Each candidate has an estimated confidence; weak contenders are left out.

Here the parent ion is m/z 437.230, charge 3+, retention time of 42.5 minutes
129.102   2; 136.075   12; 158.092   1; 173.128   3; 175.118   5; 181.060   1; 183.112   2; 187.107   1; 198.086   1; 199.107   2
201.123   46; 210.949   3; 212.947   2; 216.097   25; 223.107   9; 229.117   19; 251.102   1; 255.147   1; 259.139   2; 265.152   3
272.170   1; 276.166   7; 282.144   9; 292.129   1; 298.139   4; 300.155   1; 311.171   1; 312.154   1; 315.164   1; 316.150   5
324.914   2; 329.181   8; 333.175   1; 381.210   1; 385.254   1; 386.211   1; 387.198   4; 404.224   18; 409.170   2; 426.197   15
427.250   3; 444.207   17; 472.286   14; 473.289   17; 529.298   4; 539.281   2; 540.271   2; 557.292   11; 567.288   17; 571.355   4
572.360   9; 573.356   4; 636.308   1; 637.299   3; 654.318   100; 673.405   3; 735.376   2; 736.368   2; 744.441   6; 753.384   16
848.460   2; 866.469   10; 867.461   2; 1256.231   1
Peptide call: N(+0.98)LSQIVSYQTR
ID confidence: confident, 99%
Modified residues: deamidation on N1; Calculated mass: 1308.6674 Da; Protein: SLIT and NTRK-like protein 4 (SLITRK4, Q8IW52); Species: Homo sapiens
What each peak is: y5 (654.318) | a2 (201.123) | SQ internal (216.097) | b2 (229.117) | y3 (404.224) | y4 (567.288) | b4 (444.207) | y6 (753.384) | b4-H2O (426.197) | immonium Y (136.075) | b5 (557.292) | y7 (866.469) | SY-CO internal (223.107) | LSQ internal (329.181) | y2 (276.166) | y1 (175.118) | b3 (316.150) | b3-H2O (298.139) | y3-NH3 (387.198) | a5 (529.298) | y6-H2O (735.376) | b5-H2O (539.281) | y2-NH3 (259.139) | y7-H2O (848.460) | y3-H2O (386.211) | SY internal (251.102) | y5-H2O (636.308) | SQ-H2O internal (198.086) | LSQ-H2O internal (311.171) | YQ internal (292.129) | y1-NH3 (158.092) | VS internal (187.107)

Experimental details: Organism(s): Homo sapiens. Cleaved with trypsin. The peptide ions were fragmented by HCD.